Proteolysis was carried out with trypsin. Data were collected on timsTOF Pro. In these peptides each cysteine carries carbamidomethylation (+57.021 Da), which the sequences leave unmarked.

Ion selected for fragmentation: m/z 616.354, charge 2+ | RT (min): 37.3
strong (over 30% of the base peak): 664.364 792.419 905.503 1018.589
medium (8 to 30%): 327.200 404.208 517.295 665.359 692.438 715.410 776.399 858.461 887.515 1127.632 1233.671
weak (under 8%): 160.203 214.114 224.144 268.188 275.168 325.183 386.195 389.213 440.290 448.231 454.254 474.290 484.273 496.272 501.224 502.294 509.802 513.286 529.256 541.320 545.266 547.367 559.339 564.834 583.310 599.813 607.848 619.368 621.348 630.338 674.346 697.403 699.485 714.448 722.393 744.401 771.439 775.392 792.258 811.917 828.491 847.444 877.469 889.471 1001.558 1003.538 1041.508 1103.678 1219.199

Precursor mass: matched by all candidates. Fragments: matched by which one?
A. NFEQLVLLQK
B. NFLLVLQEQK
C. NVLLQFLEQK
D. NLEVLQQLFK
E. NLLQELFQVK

C fits best.

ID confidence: near certain
What each peak is: b2 = 214.114, y2 = 275.168, b3 = 327.200, y3-H2O = 386.195, internal-LQF = 389.213, y3 = 404.208, b4 = 440.290, y8 2+ = 509.802, y4 = 517.295, y9 2+ = 559.339, precursor-NH3 2+ = 607.848, y5 = 664.364, b6-H2O = 697.403, b6 = 715.410, y6-NH3 = 775.392, y6 = 792.419, b7 = 828.491, y7 = 905.503, y8-NH3 = 1001.558, y8 = 1018.589